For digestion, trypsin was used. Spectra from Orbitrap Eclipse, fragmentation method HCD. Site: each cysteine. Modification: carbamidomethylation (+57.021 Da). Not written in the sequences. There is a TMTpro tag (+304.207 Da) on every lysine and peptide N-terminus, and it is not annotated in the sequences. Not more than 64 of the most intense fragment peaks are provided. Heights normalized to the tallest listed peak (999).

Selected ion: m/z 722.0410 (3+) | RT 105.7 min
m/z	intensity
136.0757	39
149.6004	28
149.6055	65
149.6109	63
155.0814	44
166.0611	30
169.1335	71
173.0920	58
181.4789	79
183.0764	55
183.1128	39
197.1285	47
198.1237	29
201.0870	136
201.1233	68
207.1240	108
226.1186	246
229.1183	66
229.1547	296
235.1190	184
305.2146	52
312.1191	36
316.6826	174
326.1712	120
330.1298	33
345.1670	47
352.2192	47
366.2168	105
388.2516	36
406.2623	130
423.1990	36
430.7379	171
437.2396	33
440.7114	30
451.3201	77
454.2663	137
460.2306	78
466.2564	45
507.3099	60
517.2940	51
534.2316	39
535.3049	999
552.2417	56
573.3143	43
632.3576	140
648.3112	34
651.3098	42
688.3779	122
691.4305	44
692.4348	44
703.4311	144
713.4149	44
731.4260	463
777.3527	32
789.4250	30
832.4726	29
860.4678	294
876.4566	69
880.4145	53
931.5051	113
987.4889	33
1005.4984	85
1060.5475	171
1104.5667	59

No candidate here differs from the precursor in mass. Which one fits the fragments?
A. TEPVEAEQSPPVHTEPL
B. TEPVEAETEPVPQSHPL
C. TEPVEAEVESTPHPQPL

C, sequence TEPVEAEVESTPHPQPL. In terms of matched b and y ions, the counts are 9 for A, 10 for B and 14 for C.

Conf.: 99%
Explained peaks:
169.1335,PV-28 internal
173.0920,EA-28 internal
183.0764,EA-18 internal
197.1285,PV internal
198.1237,PQ-28 internal
201.0870,EA internal
201.1233,VE-28 internal
207.1240,PH-28 internal
226.1186,PQ internal
229.1183,VE internal
229.1547,y2
235.1190,PH internal
305.2146,whole tag
312.1191,EAE-18 internal
326.1712,EPV internal
330.1298,EAE internal
406.2623,b1
423.1990,STPH internal
437.2396,y4-17
454.2663,y4
460.2306,PHPQ internal
507.3099,a2
517.2940,b2-18
535.3049,b2
632.3576,b3
688.3779,y6
703.4311,a4
713.4149,b4-18
731.4260,b4
789.4250,y7
832.4726,a5
860.4678,b5
876.4566,y8
931.5051,b6
987.4889,y9-18
1005.4984,y9
1060.5475,b7
1104.5667,y10